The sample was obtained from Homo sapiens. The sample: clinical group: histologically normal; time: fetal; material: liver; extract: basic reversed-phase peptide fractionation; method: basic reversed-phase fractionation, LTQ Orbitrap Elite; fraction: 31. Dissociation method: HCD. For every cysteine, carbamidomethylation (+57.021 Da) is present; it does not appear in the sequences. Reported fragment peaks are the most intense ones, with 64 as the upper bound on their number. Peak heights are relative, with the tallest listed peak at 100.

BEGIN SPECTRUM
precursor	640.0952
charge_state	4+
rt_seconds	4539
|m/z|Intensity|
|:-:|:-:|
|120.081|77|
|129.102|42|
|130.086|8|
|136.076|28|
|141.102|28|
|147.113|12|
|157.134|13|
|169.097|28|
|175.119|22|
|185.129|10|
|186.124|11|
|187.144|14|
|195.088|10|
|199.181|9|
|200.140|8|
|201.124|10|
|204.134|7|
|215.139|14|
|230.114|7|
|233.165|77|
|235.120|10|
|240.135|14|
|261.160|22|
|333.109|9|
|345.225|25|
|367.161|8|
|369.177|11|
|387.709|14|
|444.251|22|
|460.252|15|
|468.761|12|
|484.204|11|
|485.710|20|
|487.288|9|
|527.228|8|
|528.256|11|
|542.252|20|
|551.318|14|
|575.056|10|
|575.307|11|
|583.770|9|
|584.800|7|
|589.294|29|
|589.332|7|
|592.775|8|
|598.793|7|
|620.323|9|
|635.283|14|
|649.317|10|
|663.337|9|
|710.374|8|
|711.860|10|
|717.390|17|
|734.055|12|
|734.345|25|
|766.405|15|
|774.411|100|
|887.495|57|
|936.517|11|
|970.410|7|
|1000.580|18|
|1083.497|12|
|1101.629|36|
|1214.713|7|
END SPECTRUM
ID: IFPAAEDKDQDLITIIGKEDAVR, 0.99
Calculated monoisotopic mass: 2556.3435 Da
Mass error: +3.2 ppm
From protein: Vigilin (HDLBP, Q00341)
Location: 762-784
Measured neutral mass: 2556.352 Da
Assigned peaks:
120.081 imm F
141.102 int(PA-CO)
169.097 int(PA)
175.119 y1
186.124 int(GK)
187.144 int(IT-CO)
215.139 int(IT)
233.165 a2
240.135 int(PAA)
261.160 b2
345.225 y3
369.177 int(PAAE)
387.709 y7^2+
444.251 y8^2+
460.252 y4
484.204 int(PAAED)
551.318 y10^2+
575.056 y21^4+
575.307 y21^4+ 13C
589.294 y5
710.374 y19^3+
717.390 y6
734.055 y20^3+
766.405 y21^3+
774.411 y7
887.495 y8
1000.580 y9
1101.629 y10
1214.713 y11